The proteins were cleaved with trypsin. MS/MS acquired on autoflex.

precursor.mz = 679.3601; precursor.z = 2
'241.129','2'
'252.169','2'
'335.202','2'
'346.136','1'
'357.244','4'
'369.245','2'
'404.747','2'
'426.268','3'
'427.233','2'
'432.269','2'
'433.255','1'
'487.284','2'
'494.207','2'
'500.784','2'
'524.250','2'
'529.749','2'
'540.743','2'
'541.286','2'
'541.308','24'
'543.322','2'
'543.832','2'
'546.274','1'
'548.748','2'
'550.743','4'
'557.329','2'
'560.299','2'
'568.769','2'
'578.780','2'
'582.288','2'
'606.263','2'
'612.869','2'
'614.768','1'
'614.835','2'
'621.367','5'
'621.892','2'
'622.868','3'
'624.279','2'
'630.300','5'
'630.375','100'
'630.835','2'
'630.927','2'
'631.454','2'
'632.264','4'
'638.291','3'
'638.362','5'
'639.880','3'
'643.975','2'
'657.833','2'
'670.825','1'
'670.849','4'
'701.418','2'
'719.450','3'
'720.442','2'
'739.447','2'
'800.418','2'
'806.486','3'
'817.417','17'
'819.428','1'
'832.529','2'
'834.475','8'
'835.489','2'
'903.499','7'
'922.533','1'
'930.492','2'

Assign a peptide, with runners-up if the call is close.
REAALPPVS[Phospho]PLK (high, 99%)

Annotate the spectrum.
mz,ion
357.244,y3
426.268,y4-H3PO4
500.784,b10-H3PO4++
524.250,y4
541.308,b5
557.329,b11-H3PO4++
630.375,precursor-H3PO4++
638.362,b6
670.849,precursor-NH3++
719.450,y7-H3PO4
806.486,a8
817.417,y7
832.529,y8-H3PO4
834.475,b8
903.499,b9-H3PO4
930.492,y8

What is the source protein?
Eukaryotic translation initiation factor 4 gamma 1 (EIF4G1, Q04637), residues 1223 to 1234.